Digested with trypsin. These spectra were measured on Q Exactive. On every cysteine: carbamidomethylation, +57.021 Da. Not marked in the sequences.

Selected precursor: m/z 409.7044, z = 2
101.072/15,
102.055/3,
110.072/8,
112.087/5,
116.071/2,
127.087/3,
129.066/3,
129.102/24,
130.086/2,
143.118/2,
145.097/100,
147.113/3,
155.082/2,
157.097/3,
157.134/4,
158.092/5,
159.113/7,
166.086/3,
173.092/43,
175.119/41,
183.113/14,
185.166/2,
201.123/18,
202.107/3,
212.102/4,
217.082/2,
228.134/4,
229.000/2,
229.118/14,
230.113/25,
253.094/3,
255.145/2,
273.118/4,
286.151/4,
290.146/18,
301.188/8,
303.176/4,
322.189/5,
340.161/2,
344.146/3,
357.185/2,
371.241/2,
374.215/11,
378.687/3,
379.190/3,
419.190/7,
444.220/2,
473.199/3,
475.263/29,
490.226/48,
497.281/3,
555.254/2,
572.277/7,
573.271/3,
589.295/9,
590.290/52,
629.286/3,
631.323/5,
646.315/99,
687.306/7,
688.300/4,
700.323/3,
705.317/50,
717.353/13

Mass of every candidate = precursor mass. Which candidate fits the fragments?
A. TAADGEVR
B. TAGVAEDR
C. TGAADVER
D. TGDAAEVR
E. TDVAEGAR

TAGVAEDR, choice B. b and y ions matched: 4 for A, 9 for B, 4 for C, 2 for D and 4 for E.

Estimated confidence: very high
Fragment annotation: 145.097 a_2; 646.315 y_6; 490.226 y_4; 173.092 b_2; 175.119 y_1; 230.113 b_3; 129.102 internal GV-CO; 290.146 y_2; 101.072 internal AG-CO; 717.353 y_7; 589.295 y_5; 419.190 y_3; 158.092 y_1-NH3; 112.087 immonium R-NH3; 212.102 b_3-H2O; 273.118 y_2-NH3; 228.134 internal AGV; 129.066 internal AG; 157.097 internal GV; 473.199 y_4-NH3; 700.323 y_7-NH3; 629.286 y_6-NH3; 102.055 immonium E; 155.082 b_2-H2O